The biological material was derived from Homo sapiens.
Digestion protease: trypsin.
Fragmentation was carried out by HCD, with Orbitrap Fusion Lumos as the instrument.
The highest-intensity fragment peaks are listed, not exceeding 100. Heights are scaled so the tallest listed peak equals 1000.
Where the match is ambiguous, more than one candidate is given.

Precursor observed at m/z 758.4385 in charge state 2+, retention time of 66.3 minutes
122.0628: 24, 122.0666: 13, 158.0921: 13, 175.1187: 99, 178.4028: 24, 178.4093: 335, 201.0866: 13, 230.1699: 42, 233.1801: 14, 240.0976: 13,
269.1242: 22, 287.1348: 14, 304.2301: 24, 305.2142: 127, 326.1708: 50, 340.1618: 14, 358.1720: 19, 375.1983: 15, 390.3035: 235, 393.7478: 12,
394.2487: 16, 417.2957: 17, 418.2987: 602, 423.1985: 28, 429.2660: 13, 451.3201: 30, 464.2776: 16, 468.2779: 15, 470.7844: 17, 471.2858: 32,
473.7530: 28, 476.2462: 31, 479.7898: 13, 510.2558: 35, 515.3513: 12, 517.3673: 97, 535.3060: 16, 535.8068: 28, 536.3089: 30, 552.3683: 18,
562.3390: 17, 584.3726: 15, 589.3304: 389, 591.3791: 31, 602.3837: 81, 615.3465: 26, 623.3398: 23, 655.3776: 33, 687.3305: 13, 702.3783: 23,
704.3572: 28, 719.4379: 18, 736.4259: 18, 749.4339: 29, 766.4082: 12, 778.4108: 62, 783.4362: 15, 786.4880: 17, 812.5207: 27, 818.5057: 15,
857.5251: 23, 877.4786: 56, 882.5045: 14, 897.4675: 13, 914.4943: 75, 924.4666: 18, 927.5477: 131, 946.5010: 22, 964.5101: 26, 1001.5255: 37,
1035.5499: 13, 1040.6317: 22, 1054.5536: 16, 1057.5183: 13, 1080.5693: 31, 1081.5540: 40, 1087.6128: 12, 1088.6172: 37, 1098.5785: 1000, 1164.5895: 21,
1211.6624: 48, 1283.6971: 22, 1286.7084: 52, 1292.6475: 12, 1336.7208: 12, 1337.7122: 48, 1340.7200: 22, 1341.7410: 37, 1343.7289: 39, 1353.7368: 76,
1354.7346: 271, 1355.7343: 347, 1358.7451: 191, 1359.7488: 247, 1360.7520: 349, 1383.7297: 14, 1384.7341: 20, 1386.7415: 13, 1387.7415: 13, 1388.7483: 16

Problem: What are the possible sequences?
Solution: [+304.2071]-LPSPLDITAER - confident

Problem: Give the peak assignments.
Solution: {"158.0921": "y1-NH3", "175.1187": "y1", "201.0866": "internal AE", "287.1348": "y2-NH3", "305.2142": "intact tag", "326.1708": "internal PLD", "358.1720": "y3-NH3", "375.1983": "y3", "390.3035": "a1", "418.2987": "b1", "476.2462": "y4", "510.2558": "internal PSPLD", "515.3513": "b2", "584.3726": "b3-H2O", "589.3304": "y5", "602.3837": "b3", "623.3398": "internal PSPLDI", "687.3305": "y6-NH3", "704.3572": "y6", "749.4339": "p-H2O++", "812.5207": "b5", "897.4675": "y8-NH3", "914.4943": "y8", "927.5477": "b6", "1001.5255": "y9", "1040.6317": "b7", "1080.5693": "y10-H2O", "1081.5540": "y10-NH3", "1098.5785": "y10"}

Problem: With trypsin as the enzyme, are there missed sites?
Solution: None.